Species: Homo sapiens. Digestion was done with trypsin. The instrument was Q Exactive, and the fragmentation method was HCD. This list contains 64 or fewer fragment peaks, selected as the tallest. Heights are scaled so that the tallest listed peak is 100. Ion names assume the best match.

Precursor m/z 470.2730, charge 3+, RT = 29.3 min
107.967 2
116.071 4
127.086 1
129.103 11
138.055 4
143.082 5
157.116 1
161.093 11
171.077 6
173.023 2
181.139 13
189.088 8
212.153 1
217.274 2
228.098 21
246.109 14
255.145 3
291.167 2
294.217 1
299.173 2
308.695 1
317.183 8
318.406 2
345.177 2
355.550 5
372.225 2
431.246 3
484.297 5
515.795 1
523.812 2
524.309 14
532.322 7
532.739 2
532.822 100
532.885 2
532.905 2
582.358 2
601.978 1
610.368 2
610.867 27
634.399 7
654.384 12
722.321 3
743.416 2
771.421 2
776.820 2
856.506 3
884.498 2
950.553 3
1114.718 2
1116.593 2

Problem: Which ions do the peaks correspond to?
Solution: 161.093 [a2], 171.077 [b2-H2O], 181.139 [y1], 189.088 [b2], 228.098 [b3-H2O], 246.109 [b3], 308.695 [y6-H2O^2], 317.183 [a4], 345.177 [b4], 431.246 [PGNR(+6.02) internal], 484.297 [y9^2], 523.812 [y10-H2O^2], 524.309 [y10-NH3^2], 532.822 [y10^2], 582.358 [y11^2], 610.867 [y12^2], 634.399 [y6], 654.384 [y13^2], 950.553 [y9-NH3]

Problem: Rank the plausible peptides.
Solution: TSGVPGNR(+6.02)PGSVIR(+6.02)
Assignment confidence: firm

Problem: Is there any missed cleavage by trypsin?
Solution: Count: 0.